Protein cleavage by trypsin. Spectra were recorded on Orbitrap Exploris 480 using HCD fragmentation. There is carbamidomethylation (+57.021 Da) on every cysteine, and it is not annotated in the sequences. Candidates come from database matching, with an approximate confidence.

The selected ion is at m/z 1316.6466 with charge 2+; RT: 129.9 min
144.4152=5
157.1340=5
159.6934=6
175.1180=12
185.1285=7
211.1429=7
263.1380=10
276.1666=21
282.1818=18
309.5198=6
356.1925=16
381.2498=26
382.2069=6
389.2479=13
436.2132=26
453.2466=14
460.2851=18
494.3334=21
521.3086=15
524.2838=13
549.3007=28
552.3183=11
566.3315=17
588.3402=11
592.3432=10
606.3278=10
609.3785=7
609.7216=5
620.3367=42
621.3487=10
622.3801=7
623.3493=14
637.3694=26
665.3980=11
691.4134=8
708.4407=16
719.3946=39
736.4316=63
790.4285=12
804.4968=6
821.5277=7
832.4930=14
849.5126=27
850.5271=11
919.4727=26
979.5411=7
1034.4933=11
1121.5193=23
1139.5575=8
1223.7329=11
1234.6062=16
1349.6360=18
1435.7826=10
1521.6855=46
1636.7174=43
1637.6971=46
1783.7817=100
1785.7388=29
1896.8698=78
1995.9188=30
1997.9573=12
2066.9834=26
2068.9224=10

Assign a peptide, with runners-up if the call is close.
LAGNPLAVIFDGDDLSDEAMQAITR
Estimated probability: 99%
Could also be: n/a

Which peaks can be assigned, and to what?
157.13: a2 | 175.12: y1 | 185.13: b2 | 211.14: internal PL | 276.17: y2 | 282.18: internal PLA | 356.19: b4 | 381.25: internal PLAV | 382.21: internal GNPL | 389.25: y3 | 436.21: b5-NH3 | 453.25: b5 | 460.29: y4 | 494.33: internal PLAVI | 549.30: b6-NH3 | 566.33: b6 | 588.34: y5 | 620.34: b7-NH3 | 637.37: b7 | 708.44: a8 | 719.39: y6 | 736.43: b8 | 790.43: y7 | 821.53: a9 | 832.49: b9-NH3 | 849.51: b9 | 919.47: y8 | 1034.49: y9 | 1121.52: y10 | 1234.61: y11 | 1349.64: y12 | 1521.69: y14 | 1636.72: y15 | 1783.78: y16 | 1896.87: y17 | 1995.92: y18 | 2066.98: y19

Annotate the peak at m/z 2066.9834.
The signal at m/z 2066.9834 is annotated y19: the last 19 residues (AVIFDGDDLSDEAMQAITR), charge 1+.